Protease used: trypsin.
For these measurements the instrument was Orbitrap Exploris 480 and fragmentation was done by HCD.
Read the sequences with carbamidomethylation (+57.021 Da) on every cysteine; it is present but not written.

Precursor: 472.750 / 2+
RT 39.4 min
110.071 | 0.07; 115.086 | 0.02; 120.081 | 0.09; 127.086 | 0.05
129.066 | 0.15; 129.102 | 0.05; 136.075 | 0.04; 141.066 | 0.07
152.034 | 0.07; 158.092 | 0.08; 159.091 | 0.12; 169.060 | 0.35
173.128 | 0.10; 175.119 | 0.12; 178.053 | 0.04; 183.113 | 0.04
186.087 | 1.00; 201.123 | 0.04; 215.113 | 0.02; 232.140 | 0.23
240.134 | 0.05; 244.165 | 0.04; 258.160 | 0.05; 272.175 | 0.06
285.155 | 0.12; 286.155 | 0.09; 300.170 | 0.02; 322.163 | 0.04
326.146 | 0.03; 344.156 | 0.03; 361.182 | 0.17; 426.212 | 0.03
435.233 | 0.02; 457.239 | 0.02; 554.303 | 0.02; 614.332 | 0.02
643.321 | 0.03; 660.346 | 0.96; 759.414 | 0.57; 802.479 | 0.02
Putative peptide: GQVWIEGR (near certain)
Modifications: none | Elemental formula: C42H65N13O12 | Cleavages seen: 5 of 7 | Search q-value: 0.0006 | Neutral mass: 943.485 Da | Stretches of unproven order: G1-Q2, W4-I5
Marked peaks: 186.09 -> b2, 660.35 -> y5, 759.41 -> y6, 169.06 -> b2-NH3, 232.14 -> y2, 361.18 -> y3, 175.12 -> y1, 285.16 -> b3, 159.09 -> W immonium, 286.16 -> VW internal, 158.09 -> a2, 272.18 -> WI-CO internal, 258.16 -> VW-CO internal, 322.16 -> y5-NH3(2+), 643.32 -> y5-NH3, 344.16 -> y3-NH3, 300.17 -> WI internal, 457.24 -> y4-NH3, 215.11 -> y2-NH3, 435.23 -> y7-H2O(2+)